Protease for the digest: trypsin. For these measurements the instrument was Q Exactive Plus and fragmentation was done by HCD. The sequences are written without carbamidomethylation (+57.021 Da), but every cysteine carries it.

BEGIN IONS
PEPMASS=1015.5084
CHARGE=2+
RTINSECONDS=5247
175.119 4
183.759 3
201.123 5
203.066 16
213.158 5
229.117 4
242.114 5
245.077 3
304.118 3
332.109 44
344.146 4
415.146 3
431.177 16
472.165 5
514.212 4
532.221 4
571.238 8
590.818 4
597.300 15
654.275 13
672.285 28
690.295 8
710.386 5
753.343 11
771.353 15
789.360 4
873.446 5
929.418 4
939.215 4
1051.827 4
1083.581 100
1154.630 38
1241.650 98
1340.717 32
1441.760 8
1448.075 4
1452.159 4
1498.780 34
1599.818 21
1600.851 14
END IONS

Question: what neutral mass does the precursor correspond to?
The m/z less the proton mass (1.00728), all multiplied by 2, is 2029.002 Da.

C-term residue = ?
Arginine, i.e. R.

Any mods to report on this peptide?
Nope.

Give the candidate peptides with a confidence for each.
SDEVTGTVSAPIYLSTAYR, 0.99

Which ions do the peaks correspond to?
175.119 y1
597.300 y5
710.386 y6
873.446 y7
1083.581 y9
1154.630 y10
1241.650 y11
1340.717 y12
1441.760 y13
1498.780 y14
1599.818 y15
203.066 b2
332.109 b3
431.177 b4
532.221 b5
690.295 b7
789.360 b8
514.212 b5-H2O
571.238 b6-H2O
672.285 b7-H2O
771.353 b8-H2O
929.418 b10-H2O
304.118 a3
201.123 int. VT
229.117 int. EV
245.077 int. DE
344.146 int. DEV

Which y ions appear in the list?
y1, y5, y6, y7, y9, y10, y11, y12, y13, y14 and y15.

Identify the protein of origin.
Cystathionine gamma-synthase/O-acetylhomoserine (thiol)-lyase (metI, O31631, Bacillus subtilis), residues 16 to 34.

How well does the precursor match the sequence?
The calculated m/z equals 1015.5075; accordingly, the error equals +0.9 ppm.

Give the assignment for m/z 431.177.
m/z 431.177 is due to b4, that is, the first 4 residues (SDEV), charge 1+.